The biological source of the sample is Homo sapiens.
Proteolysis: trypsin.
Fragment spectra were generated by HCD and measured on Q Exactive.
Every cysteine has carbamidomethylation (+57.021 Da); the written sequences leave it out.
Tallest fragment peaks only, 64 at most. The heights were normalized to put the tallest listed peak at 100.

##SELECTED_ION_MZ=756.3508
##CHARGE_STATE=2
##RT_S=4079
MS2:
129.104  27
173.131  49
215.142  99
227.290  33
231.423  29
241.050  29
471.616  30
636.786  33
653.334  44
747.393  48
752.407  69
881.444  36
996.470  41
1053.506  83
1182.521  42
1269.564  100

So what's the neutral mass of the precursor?
1510.687 Da. Working: subtract the proton mass 1.00728 from the m/z, then multiply by 2.

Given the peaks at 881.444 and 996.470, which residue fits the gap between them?
Difference 115.026, in line with aspartate (D) (residue mass 115.027).

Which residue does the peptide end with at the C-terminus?
It is arginine (R).

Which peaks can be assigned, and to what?
215.14 a2 | 653.33 y5 | 752.41 y6 | 881.44 y7 | 996.47 y8 | 1053.51 y9 | 1182.52 y10 | 1269.56 y11

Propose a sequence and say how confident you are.
EISEGDEVEVYSR
Estimated confidence: 0.99

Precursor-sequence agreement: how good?
The error is +5.5 ppm relative to the theoretical m/z of 756.3466.

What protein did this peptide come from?
RNA-binding protein FXR1 (FXR1, P51114), residues 58 to 70.